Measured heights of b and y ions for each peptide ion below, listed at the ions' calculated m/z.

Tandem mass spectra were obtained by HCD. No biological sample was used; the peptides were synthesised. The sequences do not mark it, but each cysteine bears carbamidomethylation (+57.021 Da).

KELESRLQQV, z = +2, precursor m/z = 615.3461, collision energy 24
(246.145; 17) y2,(258.145; 7) b2,(371.229; 13) b3,(374.203; 8) y3,(492.777; 15) b8(2+),(500.271; 14) b4,
(556.807; 81) b9(2+),(730.421; 24) y6,(856.489; 12) b7,(859.463; 29) y7,(972.547; 78) y8,(984.547; 27) b8,
(1101.590; 100) y9

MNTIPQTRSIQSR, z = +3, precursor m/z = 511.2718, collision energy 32
(175.119; 3) y1,(246.091; 9) b2,(347.138; 7) b3,(424.241; 1) y7(2+),(488.270; 2) y8(2+),(536.797; 100) y9(2+),
(590.326; 1) y5,(593.339; 16) y10(2+),(643.862; 47) y11(2+),(700.884; 41) y12(2+)

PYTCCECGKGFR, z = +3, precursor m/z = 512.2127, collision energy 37
(175.119; 36) y1,(254.156; 2) y4(2+),(261.123; 25) b2,(282.666; 2) y5(2+),(322.187; 10) y2,(362.171; 11) b3,
(362.682; 15) y6(2+),(379.209; 82) y3,(427.203; 4) y7(2+),(507.218; 29) y8(2+),(507.304; 18) y4,(522.202; 6) b4,
(564.325; 70) y5,(578.715; 20) b9(2+),(587.234; 56) y9(2+),(637.757; 37) y10(2+),(682.232; 2) b5,(719.289; 10) y11(2+),
(724.356; 85) y6,(853.398; 63) y7,(1013.429; 100) y8,(1156.422; 5) b9,(1173.460; 34) y9,(1274.507; 7) y10

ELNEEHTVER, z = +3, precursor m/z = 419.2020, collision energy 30
(175.119; 39) y1,(243.134; 2) b2,(304.162; 28) y2,(321.172; 54) y5(2+),(385.693; 13) y6(2+),(403.230; 39) y3,
(450.215; 21) y7(2+),(504.278; 100) y4,(507.236; 64) y8(2+),(563.778; 6) y9(2+),(641.337; 56) y5,(770.379; 27) y6,
(899.422; 5) y7

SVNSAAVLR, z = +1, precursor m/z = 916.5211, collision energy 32
(175.119; 100) y1,(187.108; 8) b2,(288.203; 13) y2,(301.151; 12) b3,(387.271; 9) y3,(388.183; 12) b4,
(458.309; 12) y4,(459.220; 21) b5,(529.346; 11) y5,(530.257; 52) b6,(616.378; 12) y6,(629.325; 20) b7,
(730.421; 5) y7,(742.409; 7) b8

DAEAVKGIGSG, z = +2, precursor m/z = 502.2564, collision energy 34
(163.071; 32) y2,(187.071; 100) b2,(220.093; 17) y3,(309.184; 3) y7(2+),(316.114; 52) b3,(387.151; 33) b4,
(390.198; 8) y5,(486.219; 8) b5,(518.293; 55) y6,(617.362; 39) y7,(671.336; 18) b7,(688.399; 54) y8,
(784.420; 3) b8,(817.441; 27) y9